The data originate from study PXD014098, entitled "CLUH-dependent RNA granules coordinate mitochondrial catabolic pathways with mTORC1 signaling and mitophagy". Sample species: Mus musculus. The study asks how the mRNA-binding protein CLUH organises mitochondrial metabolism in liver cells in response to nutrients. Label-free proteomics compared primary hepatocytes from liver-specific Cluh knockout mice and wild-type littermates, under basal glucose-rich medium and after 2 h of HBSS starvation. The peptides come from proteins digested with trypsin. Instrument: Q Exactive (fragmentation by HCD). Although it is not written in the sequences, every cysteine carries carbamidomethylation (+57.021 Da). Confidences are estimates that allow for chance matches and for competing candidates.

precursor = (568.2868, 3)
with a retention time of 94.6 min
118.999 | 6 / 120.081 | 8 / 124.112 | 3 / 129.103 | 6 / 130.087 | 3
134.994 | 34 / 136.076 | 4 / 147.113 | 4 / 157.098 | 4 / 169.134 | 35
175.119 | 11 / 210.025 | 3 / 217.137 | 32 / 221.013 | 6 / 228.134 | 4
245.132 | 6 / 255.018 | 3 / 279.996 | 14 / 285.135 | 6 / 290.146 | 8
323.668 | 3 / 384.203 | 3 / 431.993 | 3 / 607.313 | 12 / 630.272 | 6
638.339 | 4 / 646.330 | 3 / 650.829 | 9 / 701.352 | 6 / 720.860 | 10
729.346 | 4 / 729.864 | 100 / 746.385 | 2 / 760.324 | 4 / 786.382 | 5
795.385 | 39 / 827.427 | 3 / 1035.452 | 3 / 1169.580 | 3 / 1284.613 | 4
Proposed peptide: IMGTSPLQ[Deamidated]IDRAEDR - 0.95
Precursor error: +1.8 ppm
Bonds covered: 8 of 14
Neutral mass: 1701.839 Da
Assignments:
118.999 | 6 = ? / 120.081 | 8 = ? / 124.112 | 3 = ? / 129.103 | 6 = ? / 130.087 | 3 = ?
134.994 | 34 = ? / 136.076 | 4 = ? / 147.113 | 4 = ? / 157.098 | 4 = ? / 169.134 | 35 = ?
175.119 | 11 = y1 / 210.025 | 3 = ? / 217.137 | 32 = a2 / 221.013 | 6 = ? / 228.134 | 4 = ?
245.132 | 6 = b2 / 255.018 | 3 = ? / 279.996 | 14 = ? / 285.135 | 6 = ? / 290.146 | 8 = y2
323.668 | 3 = y5^2+ / 384.203 | 3 = ? / 431.993 | 3 = ? / 607.313 | 12 = b11^2+ / 630.272 | 6 = ?
638.339 | 4 = ? / 646.330 | 3 = y5 / 650.829 | 9 = y11^2+ / 701.352 | 6 = y12^2+ / 720.860 | 10 = y13-18^2+
729.346 | 4 = ? / 729.864 | 100 = y13^2+ / 746.385 | 2 = ? / 760.324 | 4 = ? / 786.382 | 5 = y14-18^2+
795.385 | 39 = y14^2+ / 827.427 | 3 = ? / 1035.452 | 3 = ? / 1169.580 | 3 = ? / 1284.613 | 4 = ?